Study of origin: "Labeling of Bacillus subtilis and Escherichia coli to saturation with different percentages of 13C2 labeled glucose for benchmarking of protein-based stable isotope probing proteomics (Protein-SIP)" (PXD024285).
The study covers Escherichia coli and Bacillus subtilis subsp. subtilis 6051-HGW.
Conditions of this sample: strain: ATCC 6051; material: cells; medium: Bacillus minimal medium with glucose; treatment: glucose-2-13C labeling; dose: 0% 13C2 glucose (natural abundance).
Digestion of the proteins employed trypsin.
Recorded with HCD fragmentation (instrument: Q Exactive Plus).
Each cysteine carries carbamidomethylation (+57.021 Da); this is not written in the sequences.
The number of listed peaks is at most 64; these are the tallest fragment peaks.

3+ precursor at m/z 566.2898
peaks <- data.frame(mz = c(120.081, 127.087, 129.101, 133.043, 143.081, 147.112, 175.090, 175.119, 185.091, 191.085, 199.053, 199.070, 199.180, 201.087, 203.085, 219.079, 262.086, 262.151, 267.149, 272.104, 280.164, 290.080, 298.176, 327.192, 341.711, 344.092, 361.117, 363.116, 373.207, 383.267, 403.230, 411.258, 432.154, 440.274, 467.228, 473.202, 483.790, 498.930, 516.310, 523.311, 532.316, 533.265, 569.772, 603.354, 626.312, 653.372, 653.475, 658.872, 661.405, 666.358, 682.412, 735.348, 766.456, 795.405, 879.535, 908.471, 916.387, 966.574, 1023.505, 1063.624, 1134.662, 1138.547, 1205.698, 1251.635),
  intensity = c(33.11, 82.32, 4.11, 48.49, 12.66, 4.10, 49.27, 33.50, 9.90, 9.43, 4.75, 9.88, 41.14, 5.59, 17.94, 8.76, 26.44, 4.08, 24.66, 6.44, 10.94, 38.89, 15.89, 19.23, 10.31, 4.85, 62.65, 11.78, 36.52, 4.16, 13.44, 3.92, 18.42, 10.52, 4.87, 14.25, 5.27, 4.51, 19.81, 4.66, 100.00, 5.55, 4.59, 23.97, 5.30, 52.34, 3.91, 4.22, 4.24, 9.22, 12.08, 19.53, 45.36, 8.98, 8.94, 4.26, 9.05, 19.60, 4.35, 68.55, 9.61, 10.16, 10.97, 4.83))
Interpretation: AMCEAAPSIIHLLDR
Confidence: 0.99
Modifications: only the fixed ones
Molecular formula: C72H121N21O22S2
Theoretical neutral mass: 1695.8436 Da
Mass error: +2.3 ppm
Matched intensity: 66%
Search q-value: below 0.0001
Observed mass: 1695.848 Da
Annotated peaks: {"y1 +R": 175.119, "y3 +LD": 403.230, "y4 +L": 516.310, "y5 +H": 653.372, "y5^2+": 327.192, "y6 +I": 766.456, "y7 +I": 879.535, "y7^2+": 440.274, "y8 +S": 966.574, "y8^2+": 483.790, "y9 +P": 1063.624, "y9^2+": 532.316, "y10 +A": 1134.662, "y11 +A": 1205.698, "y11^2+": 603.354, "y13^3+ +CE": 498.930, "b2 +AM": 203.085, "b3 +C": 363.116, "y9-H2O^2+": 523.311, "y12-H2O^2+": 658.872, "a2": 175.090, "internal AA": 143.081, "internal PS": 185.091, "internal EA": 201.087, "internal CE-CO": 262.086, "internal PSI-H2O": 280.164, "internal CE": 290.080, "internal PSI": 298.176, "internal CEA": 361.117, "internal PSII": 411.258, "internal CEAA": 432.154, "internal PSIIHL": 661.405, "imm C(cam)": 133.043}